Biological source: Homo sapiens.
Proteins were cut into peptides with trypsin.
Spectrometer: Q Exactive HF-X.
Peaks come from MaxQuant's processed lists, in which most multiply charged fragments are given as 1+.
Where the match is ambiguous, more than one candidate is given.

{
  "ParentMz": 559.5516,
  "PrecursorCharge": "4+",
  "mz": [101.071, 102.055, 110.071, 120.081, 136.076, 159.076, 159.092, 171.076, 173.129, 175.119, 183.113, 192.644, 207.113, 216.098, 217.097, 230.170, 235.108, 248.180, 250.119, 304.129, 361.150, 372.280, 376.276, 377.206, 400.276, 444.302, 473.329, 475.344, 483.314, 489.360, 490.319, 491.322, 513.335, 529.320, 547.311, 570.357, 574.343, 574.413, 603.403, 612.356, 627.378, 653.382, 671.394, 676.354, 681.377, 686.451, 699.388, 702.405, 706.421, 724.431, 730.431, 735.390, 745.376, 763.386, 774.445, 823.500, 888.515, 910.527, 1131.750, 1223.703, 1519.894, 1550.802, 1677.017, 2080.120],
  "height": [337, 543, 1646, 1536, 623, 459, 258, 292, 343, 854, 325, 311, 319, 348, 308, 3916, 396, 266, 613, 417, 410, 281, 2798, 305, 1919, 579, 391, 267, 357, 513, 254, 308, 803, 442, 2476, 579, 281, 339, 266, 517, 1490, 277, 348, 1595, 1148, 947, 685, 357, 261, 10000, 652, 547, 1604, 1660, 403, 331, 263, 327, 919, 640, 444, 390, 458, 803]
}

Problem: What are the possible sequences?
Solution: [TMT6plex]-GLM[Oxidation]ESISAGSFSVPGGHK[TMT6plex]
Conf.: almost certain, 99%

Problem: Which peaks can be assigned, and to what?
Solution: 376.28: y1, 513.34: y2, 570.36: y3, 627.38: y4, 724.43: y5, 823.50: y6, 910.53: y7, 400.28: b2, 547.31: b3, 676.35: b4, 763.39: b5, 483.31: b3-CH4SO, 612.36: b4-CH4SO, 699.39: b5-CH4SO, 745.38: b5-H2O, 372.28: a2, 735.39: a5, 159.08: internal SA, 207.11: internal SF-CO, 216.10: internal SAG, 217.10: internal SF-H2O, 235.11: internal SF, 102.06: immonium E, 110.07: immonium H, 120.08: immonium F, 230.17: whole tag

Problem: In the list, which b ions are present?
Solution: b2, b3, b4 and b5.

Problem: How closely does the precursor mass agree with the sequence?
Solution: Theory gives m/z 559.5516; the error is then +0.1 ppm.

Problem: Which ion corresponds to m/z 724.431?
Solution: The signal at m/z 724.431 corresponds to y5, namely the last 5 residues (PGGHK), charge 1+.

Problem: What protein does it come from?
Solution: Guanylate-binding protein 6 (GBP6, Q6ZN66), residues 416 to 433.